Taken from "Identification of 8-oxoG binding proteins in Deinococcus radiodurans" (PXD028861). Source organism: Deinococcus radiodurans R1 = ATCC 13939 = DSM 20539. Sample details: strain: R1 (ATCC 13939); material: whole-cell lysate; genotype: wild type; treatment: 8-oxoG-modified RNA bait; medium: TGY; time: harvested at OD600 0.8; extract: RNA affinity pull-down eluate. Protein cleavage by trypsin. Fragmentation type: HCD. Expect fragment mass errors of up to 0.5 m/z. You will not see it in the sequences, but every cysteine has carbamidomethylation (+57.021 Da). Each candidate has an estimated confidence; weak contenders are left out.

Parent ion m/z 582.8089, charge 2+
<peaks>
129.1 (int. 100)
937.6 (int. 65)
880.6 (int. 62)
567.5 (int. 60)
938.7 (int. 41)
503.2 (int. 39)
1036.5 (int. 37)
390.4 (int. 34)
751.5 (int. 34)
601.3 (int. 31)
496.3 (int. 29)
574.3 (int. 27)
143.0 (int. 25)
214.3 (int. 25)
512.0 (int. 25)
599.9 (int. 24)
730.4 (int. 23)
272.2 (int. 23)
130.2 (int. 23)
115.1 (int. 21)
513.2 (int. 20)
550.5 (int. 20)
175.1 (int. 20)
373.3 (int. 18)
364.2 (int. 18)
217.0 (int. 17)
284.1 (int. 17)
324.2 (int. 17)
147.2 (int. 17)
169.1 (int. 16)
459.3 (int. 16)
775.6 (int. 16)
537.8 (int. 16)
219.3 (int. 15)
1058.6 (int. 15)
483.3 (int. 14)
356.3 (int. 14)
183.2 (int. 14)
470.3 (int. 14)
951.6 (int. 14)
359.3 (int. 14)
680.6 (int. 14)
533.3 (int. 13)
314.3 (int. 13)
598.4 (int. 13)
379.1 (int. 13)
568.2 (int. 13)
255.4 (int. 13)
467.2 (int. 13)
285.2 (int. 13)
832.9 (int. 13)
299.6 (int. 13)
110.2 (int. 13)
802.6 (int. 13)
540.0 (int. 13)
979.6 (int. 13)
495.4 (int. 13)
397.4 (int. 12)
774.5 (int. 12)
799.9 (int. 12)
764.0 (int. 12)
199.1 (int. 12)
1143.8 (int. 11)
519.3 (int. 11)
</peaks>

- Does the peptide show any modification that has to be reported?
  No, nothing to report.

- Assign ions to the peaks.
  {"110.2": "immonium H", "115.1": "a2", "143.0": "b2", "175.1": "y1", "214.3": "b3", "272.2": "y2", "359.3": "y3", "496.3": "y4", "512.0": "y10++", "567.5": "y5", "598.4": "b7", "680.6": "y6", "751.5": "y7", "880.6": "y8", "951.6": "y9"}

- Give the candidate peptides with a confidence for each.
  1. AAAAEALAHSPR (99%)

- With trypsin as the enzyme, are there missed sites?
  Count: 0.